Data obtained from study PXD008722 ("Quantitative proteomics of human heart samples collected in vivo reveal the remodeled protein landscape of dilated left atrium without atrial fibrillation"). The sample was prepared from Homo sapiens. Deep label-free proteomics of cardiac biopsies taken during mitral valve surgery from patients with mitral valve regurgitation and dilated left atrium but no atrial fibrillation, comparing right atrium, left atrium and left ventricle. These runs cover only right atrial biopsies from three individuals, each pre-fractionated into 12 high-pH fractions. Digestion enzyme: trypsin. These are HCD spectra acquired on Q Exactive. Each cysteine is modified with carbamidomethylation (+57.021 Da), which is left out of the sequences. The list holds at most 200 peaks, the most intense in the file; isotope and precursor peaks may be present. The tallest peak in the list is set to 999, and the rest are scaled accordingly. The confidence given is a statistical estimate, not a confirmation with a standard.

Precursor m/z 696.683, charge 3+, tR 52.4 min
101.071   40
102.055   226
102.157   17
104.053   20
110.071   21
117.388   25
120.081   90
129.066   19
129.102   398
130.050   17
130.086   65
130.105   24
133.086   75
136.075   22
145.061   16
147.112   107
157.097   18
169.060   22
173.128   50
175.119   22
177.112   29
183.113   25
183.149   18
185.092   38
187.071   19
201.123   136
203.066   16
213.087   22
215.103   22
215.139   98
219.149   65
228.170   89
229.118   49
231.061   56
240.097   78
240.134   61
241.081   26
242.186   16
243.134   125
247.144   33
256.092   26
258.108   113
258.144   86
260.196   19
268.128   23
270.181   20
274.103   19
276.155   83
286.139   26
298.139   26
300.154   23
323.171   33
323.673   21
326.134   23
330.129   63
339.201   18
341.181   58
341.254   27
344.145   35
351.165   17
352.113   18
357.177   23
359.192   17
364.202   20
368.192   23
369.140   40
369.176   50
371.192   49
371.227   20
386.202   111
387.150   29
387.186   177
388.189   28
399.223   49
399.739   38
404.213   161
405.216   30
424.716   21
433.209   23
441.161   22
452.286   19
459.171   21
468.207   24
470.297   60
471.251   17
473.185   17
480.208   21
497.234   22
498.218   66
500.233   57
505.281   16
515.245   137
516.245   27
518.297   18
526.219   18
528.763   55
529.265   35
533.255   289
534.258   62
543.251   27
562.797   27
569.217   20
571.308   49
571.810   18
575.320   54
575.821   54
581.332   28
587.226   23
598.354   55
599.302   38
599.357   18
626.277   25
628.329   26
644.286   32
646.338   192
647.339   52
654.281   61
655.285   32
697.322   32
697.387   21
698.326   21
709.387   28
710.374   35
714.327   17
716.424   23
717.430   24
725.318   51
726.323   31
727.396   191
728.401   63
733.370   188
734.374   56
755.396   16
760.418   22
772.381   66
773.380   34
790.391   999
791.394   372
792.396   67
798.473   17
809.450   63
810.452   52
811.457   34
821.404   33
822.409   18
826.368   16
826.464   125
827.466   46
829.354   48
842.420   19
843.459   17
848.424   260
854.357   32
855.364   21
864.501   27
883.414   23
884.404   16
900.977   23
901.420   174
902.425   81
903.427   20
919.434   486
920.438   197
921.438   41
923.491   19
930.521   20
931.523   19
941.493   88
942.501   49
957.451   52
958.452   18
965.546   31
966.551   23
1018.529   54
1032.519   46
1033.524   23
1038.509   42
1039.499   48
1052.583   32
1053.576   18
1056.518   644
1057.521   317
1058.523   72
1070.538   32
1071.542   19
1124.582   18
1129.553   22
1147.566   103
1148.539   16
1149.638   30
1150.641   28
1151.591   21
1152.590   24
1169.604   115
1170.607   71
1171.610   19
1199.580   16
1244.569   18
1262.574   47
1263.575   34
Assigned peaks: 147.112 = y1 | 276.155 = y2 | 404.213 = y3 | 533.255 = y4 | 646.338 = y5 | 733.370 = y6 | 790.391 = y7 | 919.434 = y8 | 1032.519 = y9 | 1262.574 = y11 | 228.170 = b2 | 341.254 = b3 | 470.297 = b4 | 598.354 = b5 | 727.396 = b6 | 364.202 = b6^2 | 826.464 = b7 | 941.493 = b8 | 471.251 = b8^2 | 1056.518 = b9 | 528.763 = b9^2 | 1169.604 = b10 | 129.102 = y1-H2O | 130.086 = y1-NH3 | 258.144 = y2-H2O | 386.202 = y3-H2O | 387.186 = y3-NH3 | 515.245 = y4-H2O | 628.329 = y5-H2O | 772.381 = y7-H2O | 901.420 = y8-H2O | 1244.569 = y11-H2O | 452.286 = b4-H2O | 581.332 = b5-NH3 | 709.387 = b6-H2O | 710.374 = b6-NH3 | 1038.509 = b9-H2O | 1039.499 = b9-NH3 | 1151.591 = b10-H2O | 798.473 = a7 | 145.061 = int. GS | 169.060 = int. EG-H2O | 173.128 = int. SL-CO | 183.113 = int. SL-H2O | 187.071 = int. EG | 201.123 = int. SL | 203.066 = int. DD-CO | 215.103 = int. VD | 215.139 = int. LE-CO | 229.118 = int. Q(deam)V | 231.061 = int. DD | 240.097 = int. EQ-H2O | 242.186 = int. KL | 243.134 = int. LE | 256.092 = int. EGS-H2O | 258.108 = int. EQ | 274.103 = int. EGS | 300.154 = int. LEG | 330.129 = int. VDD | 344.145 = int. Q(deam)VD | 357.177 = int. QQ(deam)V | 369.140 = int. EQQ(deam)-H2O | 371.192 = int. LEQ | 371.227 = int. KLE | 387.150 = int. EQQ(deam) | 459.171 = int. Q(deam)VDD | 473.185 = int. DDLE | 500.233 = int. LEQQ(deam) | 101.071 = imm(Q) | 102.055 = imm(E) | 130.105 = y1-H2O 13C | 388.189 = y3-NH3 13C | 405.216 = y3 13C | 516.245 = y4-H2O 13C | 529.265 = b9^2 13C | 534.258 = y4 13C | 599.357 = b5 13C | 647.339 = y5 13C | 728.401 = b6 13C | 734.374 = y6 13C | 773.380 = y7-H2O 13C | 791.394 = y7 13C | 792.396 = y7 13C2 | 827.466 = b7 13C | 902.425 = y8-H2O 13C | 903.427 = y8-H2O 13C2 | 920.438 = y8 13C | 921.438 = y8 13C2 | 942.501 = b8 13C | 1033.524 = y9 13C | 1057.521 = b9 13C | 1058.523 = b9 13C2 | 1152.590 = b10-H2O 13C | 1170.607 = b10 13C | 1171.610 = b10 13C2 | 1263.575 = y11 13C
Sequence: VKLEQQ(deam)VDDLEGSLEQEK
Conf.: very likely
Next best: none in contention
PTMs: deamidation on Q6; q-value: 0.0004; Neutral mass: 2087.027 Da